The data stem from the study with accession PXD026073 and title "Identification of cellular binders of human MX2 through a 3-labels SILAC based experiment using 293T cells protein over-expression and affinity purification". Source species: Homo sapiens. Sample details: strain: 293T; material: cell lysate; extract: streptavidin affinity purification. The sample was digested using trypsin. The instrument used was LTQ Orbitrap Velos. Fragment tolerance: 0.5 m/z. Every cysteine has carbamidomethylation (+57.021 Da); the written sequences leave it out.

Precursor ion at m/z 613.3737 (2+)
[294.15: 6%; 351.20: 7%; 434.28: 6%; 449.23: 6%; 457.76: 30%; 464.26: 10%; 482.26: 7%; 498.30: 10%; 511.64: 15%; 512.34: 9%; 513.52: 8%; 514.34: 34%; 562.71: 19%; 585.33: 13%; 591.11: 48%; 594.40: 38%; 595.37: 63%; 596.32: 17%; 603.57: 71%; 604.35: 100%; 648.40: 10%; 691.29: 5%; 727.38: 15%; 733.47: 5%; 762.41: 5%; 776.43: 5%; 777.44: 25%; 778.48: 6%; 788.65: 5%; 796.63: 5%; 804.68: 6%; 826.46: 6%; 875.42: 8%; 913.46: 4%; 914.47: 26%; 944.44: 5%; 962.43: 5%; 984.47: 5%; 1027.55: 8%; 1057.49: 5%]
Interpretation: TPLHEIALSIK[Label:2H(4)] [very high, 99%]
Chemical formula: C56H92[2H]4N14O16
Monoisotopic mass: 1224.7380 Da
Mass error: -4.2 ppm
Share of listed intensity explained: 47%
Cleavages seen: 9 of 10
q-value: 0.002
Residues the ladder does not order: I10-K11
Explained peaks: 351.20 -> y3+, 464.26 -> y4+, 648.40 -> y6+, 777.44 -> y7+, 914.47 -> y8+, 457.76 -> y8++, 1027.55 -> y9+, 514.34 -> y9++, 562.71 -> y10++, 449.23 -> b4+, 691.29 -> b6+, 762.41 -> b7+, 875.42 -> b8+, 962.43 -> b9+, 294.15 -> b3-H2O+, 944.44 -> b9-H2O+, 1057.49 -> b10-H2O+, 604.35 -> precursor-H2O++, 778.48 -> y7+ isotope